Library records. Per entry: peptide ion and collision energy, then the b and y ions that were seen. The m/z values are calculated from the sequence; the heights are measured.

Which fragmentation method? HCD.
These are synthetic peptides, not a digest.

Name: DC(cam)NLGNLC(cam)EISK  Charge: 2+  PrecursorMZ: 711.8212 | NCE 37
mz 147.113 abund 17 <y1>
mz 234.145 abund 55 <y2>
mz 276.065 abund 100 <b2>
mz 347.229 abund 31 <y3>
mz 390.108 abund 37 <b3>
mz 476.271 abund 20 <y4>
mz 503.192 abund 10 <b4>
mz 636.302 abund 37 <y5>
mz 749.386 abund 19 <y6>
mz 787.340 abund 1 <b7>
mz 863.429 abund 11 <y7>
mz 920.451 abund 49 <y8>
mz 1147.578 abund 7 <y10>

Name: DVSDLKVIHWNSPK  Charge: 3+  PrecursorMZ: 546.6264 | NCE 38
mz 147.113 abund 31 <y1>
mz 215.103 abund 59 <b2>
mz 244.166 abund 100 <y2>
mz 302.135 abund 9 <b3>
mz 331.198 abund 39 <y3>
mz 384.693 abund 22 <y6^2>
mz 417.162 abund 8 <b4>
mz 441.235 abund 7 <y7^2>
mz 445.241 abund 44 <y4>
mz 490.769 abund 10 <y8^2>
mz 504.280 abund 8 <b9^2>
mz 530.246 abund 7 <b5>
mz 554.817 abund 30 <y9^2>
mz 597.319 abund 2 <b10^2>
mz 611.359 abund 26 <y10^2>
mz 631.320 abund 80 <y5>
mz 668.872 abund 7 <y11^2>
mz 712.388 abund 30 <y12^2>
mz 757.409 abund 10 <b7>
mz 768.379 abund 76 <y6>
mz 870.493 abund 4 <b8>
mz 881.463 abund 63 <y7>
mz 980.531 abund 59 <y8>
mz 1007.552 abund 3 <b9>
mz 1108.626 abund 10 <y9>

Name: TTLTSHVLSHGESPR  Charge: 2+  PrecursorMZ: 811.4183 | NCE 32
mz 203.103 abund 20 <b2>
mz 272.172 abund 15 <y2>
mz 359.204 abund 20 <y3>
mz 417.234 abund 15 <b4>
mz 545.268 abund 25 <y5>
mz 559.789 abund 30 <y10^2>
mz 603.305 abund 30 <y11^2>
mz 641.325 abund 20 <b6>
mz 653.829 abund 35 <y12^2>
mz 682.327 abund 50 <y6>
mz 710.371 abund 35 <y13^2>
mz 740.394 abund 45 <b7>
mz 769.359 abund 60 <y7>
mz 853.478 abund 10 <b8>
mz 882.443 abund 100 <y8>
mz 940.510 abund 10 <b9>
mz 981.511 abund 60 <y9>
mz 1118.570 abund 40 <y10>
mz 1205.602 abund 30 <y11>
mz 1263.633 abund 15 <b12>
mz 1306.650 abund 20 <y12>

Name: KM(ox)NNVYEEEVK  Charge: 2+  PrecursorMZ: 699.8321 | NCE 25
mz 147.113 abund 57 <y1>
mz 246.181 abund 100 <y2>
mz 276.138 abund 21 <b2>
mz 375.224 abund 15 <y3>
mz 390.181 abund 4 <b3>
mz 504.223 abund 4 <b4>
mz 504.266 abund 33 <y4>
mz 512.724 abund 10 <b8^2>
mz 577.245 abund 24 <b9^2>
mz 603.292 abund 25 <b5>
mz 626.779 abund 7 <b10^2>
mz 633.309 abund 22 <y5>
mz 635.785 abund 52 <y10^2>
mz 766.355 abund 16 <b6>
mz 796.372 abund 71 <y6>
mz 895.398 abund 18 <b7>
mz 1009.484 abund 13 <y8>
mz 1024.440 abund 18 <b8>
mz 1123.527 abund 58 <y9>
mz 1153.483 abund 78 <b9>
mz 1252.551 abund 39 <b10>
mz 1270.562 abund 69 <y10>

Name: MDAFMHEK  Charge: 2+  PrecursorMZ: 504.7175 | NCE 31
mz 147.113 abund 6 <y1>
mz 247.075 abund 70 <b2>
mz 276.155 abund 12 <y2>
mz 318.112 abund 27 <b3>
mz 346.165 abund 5 <y5^2>
mz 381.684 abund 12 <y6^2>
mz 413.214 abund 47 <y3>
mz 439.197 abund 10 <y7^2>
mz 465.180 abund 4 <b4>
mz 544.255 abund 40 <y4>
mz 691.323 abund 42 <y5>
mz 733.280 abund 2 <b6>
mz 762.360 abund 79 <y6>
mz 862.322 abund 2 <b7>
mz 877.387 abund 100 <y7>

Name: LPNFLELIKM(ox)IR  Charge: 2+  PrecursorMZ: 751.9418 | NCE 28
mz 175.119 abund 10 <y1>
mz 211.144 abund 8 <b2>
mz 288.203 abund 4 <y2>
mz 325.187 abund 8 <b3>
mz 435.238 abund 9 <y3>
mz 472.255 abund 20 <b4>
mz 516.318 abund 4 <y8^2>
mz 563.333 abund 18 <y4>
mz 585.340 abund 14 <b5>
mz 589.852 abund 6 <y9^2>
mz 646.873 abund 30 <y10^2>
mz 676.417 abund 15 <y5>
mz 695.400 abund 100 <y11^2>
mz 714.382 abund 15 <b6>
mz 789.502 abund 20 <y6>
mz 827.466 abund 11 <b7>
mz 918.544 abund 35 <y7>
mz 940.550 abund 7 <b8>
mz 1031.628 abund 22 <y8>
mz 1068.645 abund 4 <b9>
mz 1178.697 abund 7 <y9>
mz 1292.740 abund 11 <y10>

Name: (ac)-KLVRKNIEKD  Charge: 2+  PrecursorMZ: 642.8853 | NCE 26
mz 171.113 abund 3 <b1>
mz 262.140 abund 16 <y2>
mz 284.197 abund 2 <b2>
mz 383.265 abund 1 <b3>
mz 391.182 abund 5 <y3>
mz 447.798 abund 2 <b7^2>
mz 504.266 abund 1 <y4>
mz 512.319 abund 13 <b8^2>
mz 539.366 abund 2 <b4>
mz 557.833 abund 7 <y9^2>
mz 576.367 abund 100 <b9^2>
mz 618.309 abund 3 <y5>
mz 667.461 abund 4 <b5>
mz 781.504 abund 3 <b6>
mz 894.588 abund 7 <b7>
mz 1001.574 abund 3 <y8>
mz 1023.631 abund 18 <b8>

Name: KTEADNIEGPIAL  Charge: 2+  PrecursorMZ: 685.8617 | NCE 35
mz 132.102 abund 39 <y1>
mz 203.139 abund 50 <y2>
mz 330.153 abund 2 <b6^2>
mz 359.193 abund 3 <b3>
mz 386.695 abund 3 <b7^2>
mz 413.276 abund 5 <y4>
mz 430.230 abund 6 <b4>
mz 451.217 abund 8 <b8^2>
mz 470.297 abund 7 <y5>
mz 479.727 abund 8 <b9^2>
mz 528.254 abund 5 <b10^2>
mz 545.257 abund 14 <b5>
mz 620.314 abund 12 <b12^2>
mz 659.299 abund 23 <b6>
mz 772.384 abund 30 <b7>
mz 901.426 abund 28 <b8>
mz 958.448 abund 100 <b9>
mz 1055.500 abund 5 <b10>
mz 1168.584 abund 15 <b11>
mz 1239.622 abund 7 <b12>
mz 1242.621 abund 13 <y12>

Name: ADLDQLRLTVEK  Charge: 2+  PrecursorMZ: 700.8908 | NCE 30
mz 147.113 abund 43 <y1>
mz 187.071 abund 7 <b2>
mz 276.155 abund 29 <y2>
mz 300.155 abund 6 <b3>
mz 375.224 abund 12 <y3>
mz 415.182 abund 6 <b4>
mz 476.271 abund 7 <y4>
mz 493.803 abund 28 <y8^2>
mz 513.783 abund 5 <b9^2>
mz 543.241 abund 2 <b5>
mz 551.317 abund 11 <y9^2>
mz 589.356 abund 5 <y5>
mz 607.859 abund 100 <y10^2>
mz 656.325 abund 1 <b6>
mz 665.372 abund 7 <y11^2>
mz 745.457 abund 11 <y6>
mz 812.426 abund 8 <b7>
mz 858.541 abund 12 <y7>
mz 925.510 abund 6 <b8>
mz 986.599 abund 12 <y8>
mz 1026.558 abund 21 <b9>
mz 1101.626 abund 14 <y9>
mz 1125.626 abund 37 <b10>
mz 1214.710 abund 2 <y10>
mz 1254.669 abund 41 <b11>

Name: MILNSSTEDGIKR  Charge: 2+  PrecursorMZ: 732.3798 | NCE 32
mz 175.119 abund 27 <y1>
mz 245.132 abund 66 <b2>
mz 303.214 abund 5 <y2>
mz 358.216 abund 11 <b3>
mz 453.238 abund 2 <y8^2>
mz 472.259 abund 3 <b4>
mz 473.319 abund 31 <y4>
mz 496.754 abund 5 <y9^2>
mz 588.346 abund 17 <y5>
mz 610.318 abund 32 <y11^2>
mz 666.859 abund 7 <y12^2>
mz 717.389 abund 8 <y6>
mz 818.437 abund 16 <y7>
mz 905.469 abund 30 <y8>
mz 992.501 abund 40 <y9>
mz 1106.544 abund 100 <y10>
mz 1219.628 abund 39 <y11>
mz 1332.712 abund 1 <y12>

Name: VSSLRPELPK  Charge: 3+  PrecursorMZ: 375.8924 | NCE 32
mz 147.113 abund 29 <y1>
mz 187.108 abund 10 <b2>
mz 244.166 abund 100 <y2>
mz 357.250 abund 4 <y3>
mz 370.227 abund 1 <y6^2>
mz 426.769 abund 3 <y7^2>
mz 470.285 abund 14 <y8^2>
mz 513.801 abund 33 <y9^2>
mz 739.446 abund 4 <y6>
mz 769.420 abund 1 <b7>
mz 852.530 abund 2 <y7>

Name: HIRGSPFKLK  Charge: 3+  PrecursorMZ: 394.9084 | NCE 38
mz 147.113 abund 100 <y1>
mz 204.129 abund 9 <b3^2>
mz 232.640 abund 10 <b4^2>
mz 251.150 abund 36 <b2>
mz 260.197 abund 32 <y2>
mz 276.156 abund 38 <b5^2>
mz 324.682 abund 49 <b6^2>
mz 388.292 abund 6 <y3>
mz 398.217 abund 8 <b7^2>
mz 407.251 abund 9 <b3>
mz 464.273 abund 7 <b4>
mz 535.360 abund 9 <y4>
mz 551.305 abund 49 <b5>
mz 648.358 abund 9 <b6>
mz 795.426 abund 45 <b7>
mz 923.521 abund 8 <b8>